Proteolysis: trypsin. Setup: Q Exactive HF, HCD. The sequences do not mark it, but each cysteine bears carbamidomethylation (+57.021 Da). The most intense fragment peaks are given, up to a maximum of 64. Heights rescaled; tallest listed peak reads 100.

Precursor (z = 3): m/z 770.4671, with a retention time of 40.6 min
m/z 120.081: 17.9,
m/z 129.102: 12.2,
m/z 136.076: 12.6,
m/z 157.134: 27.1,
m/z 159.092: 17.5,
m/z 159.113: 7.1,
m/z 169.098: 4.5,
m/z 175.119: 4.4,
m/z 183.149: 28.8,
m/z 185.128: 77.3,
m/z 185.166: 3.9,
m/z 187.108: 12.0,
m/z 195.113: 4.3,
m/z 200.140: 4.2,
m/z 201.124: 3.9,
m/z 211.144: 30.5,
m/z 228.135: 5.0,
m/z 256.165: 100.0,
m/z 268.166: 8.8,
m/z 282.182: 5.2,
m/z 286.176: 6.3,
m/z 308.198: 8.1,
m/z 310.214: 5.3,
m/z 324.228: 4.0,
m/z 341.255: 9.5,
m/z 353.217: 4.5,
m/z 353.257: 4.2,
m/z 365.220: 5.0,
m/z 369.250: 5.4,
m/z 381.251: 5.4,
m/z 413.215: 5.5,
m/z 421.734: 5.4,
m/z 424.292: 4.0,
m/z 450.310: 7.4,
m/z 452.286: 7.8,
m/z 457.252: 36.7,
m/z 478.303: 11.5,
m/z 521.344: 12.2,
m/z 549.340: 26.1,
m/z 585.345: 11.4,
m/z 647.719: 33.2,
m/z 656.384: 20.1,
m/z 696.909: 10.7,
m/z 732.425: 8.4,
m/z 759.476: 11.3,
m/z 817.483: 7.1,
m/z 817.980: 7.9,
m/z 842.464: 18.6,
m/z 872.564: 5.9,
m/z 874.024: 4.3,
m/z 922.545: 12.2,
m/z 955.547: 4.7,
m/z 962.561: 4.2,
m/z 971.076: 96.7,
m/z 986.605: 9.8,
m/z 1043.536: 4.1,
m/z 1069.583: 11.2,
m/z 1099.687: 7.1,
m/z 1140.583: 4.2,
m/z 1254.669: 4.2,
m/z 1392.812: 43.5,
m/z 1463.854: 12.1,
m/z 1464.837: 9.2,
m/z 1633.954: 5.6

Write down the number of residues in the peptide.
Number of residues: 22.

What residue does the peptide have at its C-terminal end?
R = arginine.

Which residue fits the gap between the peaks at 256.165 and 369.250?
Observed 113.085, residue mass 113.084, matched to leucine or isoleucine (L/I).

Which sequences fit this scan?
ALALPPLGLAPLLNLWAKPQGR
Probability correct: 99%
Other candidates: none in contention

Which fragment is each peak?
157.134 [a2]; 159.092 [Imm-W]; 169.098 [internal-AP]; 175.119 [y1]; 183.149 [internal-LP-28]; 185.128 [b2]; 195.113 [internal-PP]; 200.140 [internal-AK]; 211.144 [internal-LP]; 228.135 [internal-LN]; 256.165 [b3]; 268.166 [internal-PLG]; 282.182 [internal-ALP]; 308.198 [internal-LPP]; 324.228 [internal-PLL]; 341.255 [a4]; 365.220 [internal-PPLG]; 369.250 [b4]; 381.251 [internal-PLGL]; 421.734 [y7^2]; 452.286 [internal-PLGLA]; 457.252 [y4]; 478.303 [internal-PPLGL]; 549.340 [internal-PPLGLA]; 585.345 [y5]; 656.384 [y6]; 696.909 [y12^2]; 732.425 [y13^2]; 817.483 [y15^2]; 817.980 [y15^2+i]; 842.464 [y7]; 874.024 [y16^2]; 922.545 [y17^2]; 955.547 [y8]; 962.561 [y18-17^2]; 971.076 [y18^2]; 1069.583 [y9]; 1392.812 [y12]; 1463.854 [y13]; 1633.954 [y15]

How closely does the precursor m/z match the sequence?
A theoretical m/z of 770.4667 puts the error at +0.5 ppm.